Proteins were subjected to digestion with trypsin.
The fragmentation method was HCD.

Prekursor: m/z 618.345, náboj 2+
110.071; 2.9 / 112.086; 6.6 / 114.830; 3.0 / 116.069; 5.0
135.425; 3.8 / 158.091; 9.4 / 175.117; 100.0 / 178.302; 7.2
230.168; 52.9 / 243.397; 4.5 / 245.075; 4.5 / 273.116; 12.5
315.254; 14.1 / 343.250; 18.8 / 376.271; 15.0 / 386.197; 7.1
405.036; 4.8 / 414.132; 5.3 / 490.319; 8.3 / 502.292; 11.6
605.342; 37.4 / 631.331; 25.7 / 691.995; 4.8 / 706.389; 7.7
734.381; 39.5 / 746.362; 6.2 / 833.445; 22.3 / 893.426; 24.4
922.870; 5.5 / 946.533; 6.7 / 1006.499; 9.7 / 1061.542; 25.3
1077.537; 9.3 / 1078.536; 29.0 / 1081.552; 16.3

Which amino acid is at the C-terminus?
That is arginine (R).

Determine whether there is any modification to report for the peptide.
Yes. On the peptide: a TMT 6/10/11-plex tag on the N-terminus.

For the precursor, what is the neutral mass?
(m/z − 1.00728) × 2 = 1234.675 Da.

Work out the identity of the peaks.
175.117,y1
502.292,y4
631.331,y5
746.362,y6
893.426,y7
343.250,b1
490.319,b2
605.342,b3
734.381,b4
833.445,b5
946.533,b6
158.091,y1-NH3
273.116,y2-NH3
386.197,y3-NH3
315.254,a1
706.389,a4
245.075,internal DE
112.086,Imm-R-NH3
230.168,whole tag

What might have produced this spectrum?
[TMT6plex]-LFDEVLDR 99%

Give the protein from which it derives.
Ubiquitin thioesterase ZRANB1 (ZRANB1, Q9UGI0, Homo sapiens), residues 398 to 405; it is shared, with other genes numbering 1.

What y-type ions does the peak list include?
y1, y4, y5, y6 and y7.

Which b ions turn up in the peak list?
b1, b2, b3, b4, b5 and b6.

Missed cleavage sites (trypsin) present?
No site was missed.